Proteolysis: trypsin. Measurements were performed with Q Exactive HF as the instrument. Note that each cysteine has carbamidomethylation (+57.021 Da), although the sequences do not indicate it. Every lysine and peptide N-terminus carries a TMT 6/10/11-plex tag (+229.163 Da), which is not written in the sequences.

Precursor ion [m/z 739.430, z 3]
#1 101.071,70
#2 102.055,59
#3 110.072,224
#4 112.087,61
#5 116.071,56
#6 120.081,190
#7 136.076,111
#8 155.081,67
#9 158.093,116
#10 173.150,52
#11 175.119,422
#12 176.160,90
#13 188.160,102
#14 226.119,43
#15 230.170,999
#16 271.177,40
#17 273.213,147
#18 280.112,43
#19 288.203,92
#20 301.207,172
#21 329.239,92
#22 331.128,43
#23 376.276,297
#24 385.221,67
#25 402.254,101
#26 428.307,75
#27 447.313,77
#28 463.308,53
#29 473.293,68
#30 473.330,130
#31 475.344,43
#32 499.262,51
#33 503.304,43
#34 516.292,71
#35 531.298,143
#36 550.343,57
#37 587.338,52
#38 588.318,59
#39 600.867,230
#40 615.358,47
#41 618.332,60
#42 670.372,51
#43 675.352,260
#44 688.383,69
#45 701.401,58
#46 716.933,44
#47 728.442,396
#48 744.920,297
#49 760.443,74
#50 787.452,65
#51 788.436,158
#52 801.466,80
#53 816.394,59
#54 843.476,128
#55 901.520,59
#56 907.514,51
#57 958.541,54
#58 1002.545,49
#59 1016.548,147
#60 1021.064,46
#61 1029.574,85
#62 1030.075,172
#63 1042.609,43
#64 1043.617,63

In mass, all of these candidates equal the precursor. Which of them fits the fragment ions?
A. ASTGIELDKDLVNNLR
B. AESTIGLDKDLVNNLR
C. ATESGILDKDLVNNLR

It's C: ATESGILDKDLVNNLR.

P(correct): 0.99
Peak annotations: 175.119 = y1; 288.203 = y2; 516.292 = y4; 615.358 = y5; 728.442 = y6; 843.476 = y7; 600.867 = y8^2; 958.541 = y15^2; 301.207 = b1; 402.254 = b2; 531.298 = b3; 618.332 = b4; 675.352 = b5; 788.436 = b6; 901.520 = b7; 1016.548 = b8; 744.920 = b10^2; 801.466 = b11^2; 158.093 = y1-NH3; 271.177 = y2-NH3; 385.221 = y3-NH3; 499.262 = y4-NH3; 273.213 = a1; 503.304 = a3; 760.443 = a6; 473.293 = int. DK; 588.318 = int. DKD; 701.401 = int. LDKD; 102.055 = Imm-E; 112.087 = Imm-R-NH3; 230.170 = cleaved tag